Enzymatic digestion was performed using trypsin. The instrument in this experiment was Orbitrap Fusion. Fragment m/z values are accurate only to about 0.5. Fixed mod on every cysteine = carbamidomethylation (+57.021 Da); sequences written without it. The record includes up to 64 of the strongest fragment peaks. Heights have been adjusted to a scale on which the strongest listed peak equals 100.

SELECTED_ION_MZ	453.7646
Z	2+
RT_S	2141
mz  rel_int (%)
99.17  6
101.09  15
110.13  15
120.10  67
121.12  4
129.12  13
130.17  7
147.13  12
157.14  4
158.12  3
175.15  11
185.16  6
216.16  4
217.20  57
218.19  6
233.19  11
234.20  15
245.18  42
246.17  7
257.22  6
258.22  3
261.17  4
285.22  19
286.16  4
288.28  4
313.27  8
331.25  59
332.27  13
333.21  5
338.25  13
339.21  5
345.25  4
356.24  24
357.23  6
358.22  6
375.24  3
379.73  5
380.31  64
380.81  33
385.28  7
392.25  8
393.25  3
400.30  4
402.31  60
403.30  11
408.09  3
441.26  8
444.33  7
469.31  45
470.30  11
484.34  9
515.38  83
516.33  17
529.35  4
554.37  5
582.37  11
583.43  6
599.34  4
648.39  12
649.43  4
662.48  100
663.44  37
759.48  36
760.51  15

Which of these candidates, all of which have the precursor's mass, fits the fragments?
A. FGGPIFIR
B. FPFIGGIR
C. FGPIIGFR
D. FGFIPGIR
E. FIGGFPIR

FPFIGGIR, option B.

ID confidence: near certain, 99%
Marked peaks: 662.48 [y6]; 515.38 [y5]; 380.31 [y7++]; 402.31 [y4]; 217.20 [a2]; 245.18 [b2]; 663.44 [y6 isotope]; 759.48 [y7]; 516.33 [y5 isotope]; 760.51 [y7 isotope]; 175.15 [y1]; 403.30 [y4 isotope]; 392.25 [b3]; 385.28 [y4-NH3]; 345.25 [y3]; 157.14 [y1-H2O]; 288.28 [y2]